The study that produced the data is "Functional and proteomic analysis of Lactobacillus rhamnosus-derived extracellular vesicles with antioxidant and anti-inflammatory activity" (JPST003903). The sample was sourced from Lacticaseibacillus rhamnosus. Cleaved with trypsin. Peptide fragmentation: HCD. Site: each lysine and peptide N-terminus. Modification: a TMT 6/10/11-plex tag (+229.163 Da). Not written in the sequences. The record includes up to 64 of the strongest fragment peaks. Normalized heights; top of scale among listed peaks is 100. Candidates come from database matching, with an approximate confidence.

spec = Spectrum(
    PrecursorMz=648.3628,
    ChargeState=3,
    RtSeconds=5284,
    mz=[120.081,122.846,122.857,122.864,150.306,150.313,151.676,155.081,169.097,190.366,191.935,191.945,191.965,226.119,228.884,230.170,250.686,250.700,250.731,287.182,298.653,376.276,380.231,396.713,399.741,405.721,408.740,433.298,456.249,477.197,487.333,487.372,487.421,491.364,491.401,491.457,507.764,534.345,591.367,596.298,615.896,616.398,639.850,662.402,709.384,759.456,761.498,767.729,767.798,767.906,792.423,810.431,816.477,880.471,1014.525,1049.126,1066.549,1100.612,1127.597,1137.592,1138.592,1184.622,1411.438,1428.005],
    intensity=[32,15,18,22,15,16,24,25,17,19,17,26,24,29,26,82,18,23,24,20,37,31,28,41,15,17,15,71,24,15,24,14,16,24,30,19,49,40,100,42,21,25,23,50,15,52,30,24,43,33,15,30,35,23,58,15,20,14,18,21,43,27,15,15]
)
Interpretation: HNDITFGIGPAGTGK
Conf.: near certain
Calculated mass: 1942.0678 Da; Explained intensity: 55%; Observed mass: 1942.067 Da; Residues the ladder does not order: H1-D3, F6-G7
Annotation:
F immonium: 120.081
int GP: 155.081
int PA: 169.097
int GPA: 226.119
intact tag: 230.170
y4-H2O^2+: 287.182
b3^2+: 298.653
y1: 376.276
y6^2+: 380.231
b5-H2O^2+: 396.713
y7-H2O^2+: 399.741
b5^2+: 405.721
y7^2+: 408.740
y2: 433.298
b7^2+: 507.764
y3: 534.345
y4: 591.367
b3: 596.298
y5: 662.402
b4: 709.384
y6: 759.456
b5-H2O: 792.423
b5: 810.431
y7: 816.477
b7: 1014.525
b8: 1127.597
b9: 1184.622